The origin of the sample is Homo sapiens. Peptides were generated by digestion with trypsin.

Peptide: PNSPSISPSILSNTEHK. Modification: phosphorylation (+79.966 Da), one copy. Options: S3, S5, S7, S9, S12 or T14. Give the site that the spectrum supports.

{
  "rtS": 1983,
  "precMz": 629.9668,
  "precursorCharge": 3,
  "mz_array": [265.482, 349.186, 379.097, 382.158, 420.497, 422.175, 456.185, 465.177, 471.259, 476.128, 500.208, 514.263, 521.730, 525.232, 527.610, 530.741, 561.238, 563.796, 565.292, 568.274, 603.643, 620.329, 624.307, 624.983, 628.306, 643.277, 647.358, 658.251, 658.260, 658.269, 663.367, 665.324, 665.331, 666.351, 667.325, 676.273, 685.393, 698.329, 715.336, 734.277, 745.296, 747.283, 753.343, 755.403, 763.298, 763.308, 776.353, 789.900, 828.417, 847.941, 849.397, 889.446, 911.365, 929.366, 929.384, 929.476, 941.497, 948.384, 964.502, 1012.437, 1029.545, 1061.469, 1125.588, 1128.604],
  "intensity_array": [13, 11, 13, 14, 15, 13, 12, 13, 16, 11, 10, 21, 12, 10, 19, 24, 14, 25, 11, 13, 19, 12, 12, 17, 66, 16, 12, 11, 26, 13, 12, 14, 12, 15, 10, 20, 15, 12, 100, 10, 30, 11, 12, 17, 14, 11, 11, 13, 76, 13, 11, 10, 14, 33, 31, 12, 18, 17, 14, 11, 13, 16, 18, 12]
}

The modification resides on S3; written in full, PNS(ph)PSISPSILSNTEHK. A fit to b3+ at 379.097 and y14++ at 755.403 is obtained with S3 and not with S5. The site that agrees with b3+ at 379.097, b6+ at 676.273 and y14++ at 755.403 is S3 and not S7. Fits S3, not S9: b6+ at 676.273, y14++ at 755.403 and y10+ at 1125.588.

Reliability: 98%
Matched peaks:
514.263,y4+
628.306,y5+
715.336,y6+
828.417,y7+
941.497,y8+
471.259,y8++
1125.588,y10+
663.367,y12++
755.403,y14++
379.097,b3+
676.273,b6+
763.298,b7+
789.900,y15-H3PO4++
658.260,b6-H2O+
665.324,b7-H3PO4+
745.296,b7-H2O+
849.397,b9-H3PO4+
929.384,b9-H2O+
465.177,internal S(ph)PSI